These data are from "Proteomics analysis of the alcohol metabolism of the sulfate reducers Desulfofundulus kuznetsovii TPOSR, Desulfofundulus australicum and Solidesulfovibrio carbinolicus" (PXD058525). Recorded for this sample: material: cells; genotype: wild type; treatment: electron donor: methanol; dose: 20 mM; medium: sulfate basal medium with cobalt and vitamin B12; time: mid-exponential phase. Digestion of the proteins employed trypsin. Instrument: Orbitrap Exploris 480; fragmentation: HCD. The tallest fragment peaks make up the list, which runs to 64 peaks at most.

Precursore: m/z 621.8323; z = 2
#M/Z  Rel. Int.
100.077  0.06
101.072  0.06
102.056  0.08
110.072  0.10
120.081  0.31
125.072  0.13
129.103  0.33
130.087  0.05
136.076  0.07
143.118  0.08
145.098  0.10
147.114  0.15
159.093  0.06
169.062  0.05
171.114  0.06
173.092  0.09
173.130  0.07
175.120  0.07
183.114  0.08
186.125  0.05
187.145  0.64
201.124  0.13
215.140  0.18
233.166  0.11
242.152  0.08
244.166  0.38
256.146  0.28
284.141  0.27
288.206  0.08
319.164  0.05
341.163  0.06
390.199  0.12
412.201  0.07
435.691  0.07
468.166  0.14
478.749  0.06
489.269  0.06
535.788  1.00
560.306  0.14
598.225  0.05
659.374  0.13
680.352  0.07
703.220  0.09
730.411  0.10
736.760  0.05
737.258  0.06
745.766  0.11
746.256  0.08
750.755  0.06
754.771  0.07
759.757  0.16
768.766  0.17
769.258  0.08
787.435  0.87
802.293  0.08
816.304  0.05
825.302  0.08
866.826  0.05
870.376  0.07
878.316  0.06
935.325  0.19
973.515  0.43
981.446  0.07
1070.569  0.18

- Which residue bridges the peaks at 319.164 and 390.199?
  Subtraction gives 71.035, which matches the residue mass of alanine (A) (71.037).

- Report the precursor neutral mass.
  From (m/z − 1.00728) × 2 we get 1241.650 Da.

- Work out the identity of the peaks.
  147.114	y1 +K
319.164	y3 +GD
390.199	y4 +A
489.269	y5 +V
560.306	y6 +A
659.374	y7 +V
730.411	y8 +A
787.435	y9 +G
973.515	y10 +W
1070.569	y11 +P
535.788	y11²⁺
173.092	b2 +AT
129.103	y1-H2O
130.087	y1-NH3
478.749	y10-NH3²⁺
145.098	a2
242.152	a3
341.163	int. PWG
412.201	int. PWGA
159.093	imm(W)

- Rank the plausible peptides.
  ATPWGAVAVAGDK
Confidence in the match: 99%
Not ruled out: none in contention

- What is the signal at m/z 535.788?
  That peak, m/z 535.788, is y11²⁺: the last 11 residues (PWGAVAVAGDK), charge 2+.

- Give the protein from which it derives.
  Outer membrane homotrimeric porin (C3Y92_05470, A0A4P6HLD2, Solidesulfovibrio carbinolicus), residues 216 to 228.